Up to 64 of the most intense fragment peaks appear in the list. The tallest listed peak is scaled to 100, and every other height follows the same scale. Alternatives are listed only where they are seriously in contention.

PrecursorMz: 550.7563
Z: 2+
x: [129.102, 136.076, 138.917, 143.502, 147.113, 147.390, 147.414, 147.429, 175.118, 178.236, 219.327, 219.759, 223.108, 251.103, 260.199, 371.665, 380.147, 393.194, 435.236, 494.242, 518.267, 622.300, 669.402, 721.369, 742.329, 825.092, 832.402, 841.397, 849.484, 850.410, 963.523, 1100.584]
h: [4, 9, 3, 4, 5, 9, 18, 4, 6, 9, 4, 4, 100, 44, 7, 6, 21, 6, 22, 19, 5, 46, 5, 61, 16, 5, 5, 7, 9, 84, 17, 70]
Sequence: SYEVQTMSR 99%
Calculated monoisotopic mass: 1099.4968 Da
Mass error: +1.1 ppm
Species: Trichoplusia ni
Observed mass: 1099.498 Da
Order not fixed by the main ion series: S1-Y2, M7-S8
Assigned peaks: 175.118 = y(1) | 393.194 = y(3) | 494.242 = y(4) | 622.300 = y(5) | 721.369 = y(6) | 850.410 = y(7) | 251.103 = b(2) | 380.147 = b(3) | 832.402 = y(7)-H2O | 223.108 = a(2) | 136.076 = imm Y

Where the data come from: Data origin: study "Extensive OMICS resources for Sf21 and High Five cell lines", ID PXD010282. The study's record names Spodoptera frugiperda and Trichoplusia ni. The sample: strain: High Five; material: cells; extract: tryptic peptides, high pH reversed-phase prefractionated; method: MaxQuant Andromeda peak list, HCD FTMS. Proteins were cut into peptides with trypsin. Note that fragments of known charge are reported as if singly charged.